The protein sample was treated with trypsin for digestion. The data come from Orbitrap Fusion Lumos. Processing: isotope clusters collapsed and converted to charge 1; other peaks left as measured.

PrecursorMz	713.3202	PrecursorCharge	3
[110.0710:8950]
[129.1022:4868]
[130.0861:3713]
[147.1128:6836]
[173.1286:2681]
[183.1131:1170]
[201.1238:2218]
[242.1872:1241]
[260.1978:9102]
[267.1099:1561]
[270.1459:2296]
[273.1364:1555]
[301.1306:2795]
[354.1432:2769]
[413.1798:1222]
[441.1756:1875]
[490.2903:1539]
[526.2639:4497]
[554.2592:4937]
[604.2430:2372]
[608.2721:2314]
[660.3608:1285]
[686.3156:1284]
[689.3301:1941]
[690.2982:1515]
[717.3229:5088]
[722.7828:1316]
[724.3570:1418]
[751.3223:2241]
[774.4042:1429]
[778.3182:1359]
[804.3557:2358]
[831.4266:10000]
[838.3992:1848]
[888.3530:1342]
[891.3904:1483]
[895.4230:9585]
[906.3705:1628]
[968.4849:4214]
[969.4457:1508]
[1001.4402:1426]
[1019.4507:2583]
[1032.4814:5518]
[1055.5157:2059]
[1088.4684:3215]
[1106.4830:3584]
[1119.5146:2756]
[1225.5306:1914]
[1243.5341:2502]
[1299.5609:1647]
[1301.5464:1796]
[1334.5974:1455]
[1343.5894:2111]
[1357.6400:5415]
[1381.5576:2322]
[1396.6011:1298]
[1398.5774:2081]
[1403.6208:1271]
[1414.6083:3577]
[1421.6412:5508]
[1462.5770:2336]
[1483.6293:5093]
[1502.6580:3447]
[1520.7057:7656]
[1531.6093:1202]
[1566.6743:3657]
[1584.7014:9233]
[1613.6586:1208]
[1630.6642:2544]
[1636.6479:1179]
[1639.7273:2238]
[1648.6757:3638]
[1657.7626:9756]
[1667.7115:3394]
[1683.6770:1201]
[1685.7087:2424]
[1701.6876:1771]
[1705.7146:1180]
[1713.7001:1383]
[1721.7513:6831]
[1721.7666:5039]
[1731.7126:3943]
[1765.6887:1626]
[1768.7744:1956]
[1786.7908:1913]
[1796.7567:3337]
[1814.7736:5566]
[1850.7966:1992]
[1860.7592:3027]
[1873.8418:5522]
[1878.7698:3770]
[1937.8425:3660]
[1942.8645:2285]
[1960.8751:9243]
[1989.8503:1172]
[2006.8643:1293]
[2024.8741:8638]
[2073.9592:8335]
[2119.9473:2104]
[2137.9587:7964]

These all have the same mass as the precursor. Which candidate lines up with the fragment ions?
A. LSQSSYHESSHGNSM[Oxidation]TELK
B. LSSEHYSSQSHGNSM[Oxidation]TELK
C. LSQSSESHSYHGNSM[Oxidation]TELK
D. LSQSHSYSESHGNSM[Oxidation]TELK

Answer: B
b and y ions matched: 18 for A, 27 for B, 16 for C and 18 for D.

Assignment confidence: high
Annotated peaks: 110.0710 is imm(H), 129.1022 is y1-H2O, 130.0861 is y1-NH3, 147.1128 is y1, 173.1286 is a2, 183.1131 is b2-H2O, 201.1238 is b2, 242.1872 is y2-H2O, 260.1978 is y2, 267.1099 is EH internal, 270.1459 is b3-H2O, 273.1364 is HY-CO internal, 301.1306 is HY internal, 354.1432 is SEH internal, 441.1756 is SSEH internal, 490.2903 is y4, 526.2639 is a5, 554.2592 is b5, 660.3608 is y6-CH4SO, 689.3301 is a6, 717.3229 is b6, 724.3570 is y6, 751.3223 is b14++, 774.4042 is y7-CH4SO, 804.3557 is b7, 831.4266 is y8-CH4SO, 838.3992 is y7, 891.3904 is b8, 895.4230 is y8, 968.4849 is y9-CH4SO, 1001.4402 is b9-H2O, 1019.4507 is b9, 1032.4814 is y9, 1055.5157 is y10-CH4SO, 1088.4684 is b10-H2O, 1106.4830 is b10, 1119.5146 is y10, 1225.5306 is b11-H2O, 1243.5341 is b11, 1334.5974 is y12, 1357.6400 is y13-CH4SO, 1396.6011 is b13-H2O, 1403.6208 is y13-H2O, 1414.6083 is b13, 1421.6412 is y13, 1483.6293 is b14-H2O, 1520.7057 is y14-CH4SO, 1566.6743 is y14-H2O, 1584.7014 is y14, 1630.6642 is b15-H2O, 1648.6757 is b15, 1657.7626 is y15-CH4SO, 1721.7513 is y15, 1731.7126 is b16-H2O, 1814.7736 is b17-CH4SO, 1850.7966 is y16, 1860.7592 is b17-H2O, 1873.8418 is y17-CH4SO, 1878.7698 is b17, 1937.8425 is y17, 1960.8751 is y18-CH4SO, 2006.8643 is y18-H2O, 2024.8741 is y18, 2137.9587 is p